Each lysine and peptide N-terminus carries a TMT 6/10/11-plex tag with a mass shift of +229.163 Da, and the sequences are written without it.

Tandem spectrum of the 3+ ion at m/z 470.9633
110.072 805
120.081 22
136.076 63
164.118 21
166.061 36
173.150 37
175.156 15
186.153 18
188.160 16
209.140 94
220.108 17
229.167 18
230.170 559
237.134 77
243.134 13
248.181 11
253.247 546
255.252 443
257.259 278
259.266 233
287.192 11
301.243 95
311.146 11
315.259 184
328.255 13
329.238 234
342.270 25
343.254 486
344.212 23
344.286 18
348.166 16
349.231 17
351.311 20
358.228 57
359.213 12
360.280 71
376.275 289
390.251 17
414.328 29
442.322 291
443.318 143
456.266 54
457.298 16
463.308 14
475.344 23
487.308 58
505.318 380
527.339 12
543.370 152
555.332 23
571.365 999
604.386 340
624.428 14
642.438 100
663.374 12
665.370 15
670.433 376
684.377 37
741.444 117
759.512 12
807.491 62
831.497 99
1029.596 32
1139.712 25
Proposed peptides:
  VLEVHVEK, very strong, 99%
Modified residues: only the fixed ones; Mass error: +2.3 ppm; Share of listed intensity explained: 61%; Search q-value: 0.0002; Order not shown by the fragments: none
Peaks accounted for:
y1: 376.275
y2: 505.318
y3: 604.386
y4: 741.444
b1: 329.238
b2: 442.322
b3: 571.365
b4: 670.433
b5: 807.491
y2-H2O: 487.308
a1: 301.243
a2: 414.328
a3: 543.370
a4: 642.438
internal VH-CO: 209.140
internal VH: 237.134
internal LE: 243.134
imm. H: 110.072
intact tag: 230.170

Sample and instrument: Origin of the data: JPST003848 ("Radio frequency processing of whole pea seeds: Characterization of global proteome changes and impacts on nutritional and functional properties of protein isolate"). Sample source (organism): Lathyrus oleraceus subsp. oleraceus. The sample: material: seed protein isolate. The proteins underwent trypsin digestion. Which instrument? Q Exactive.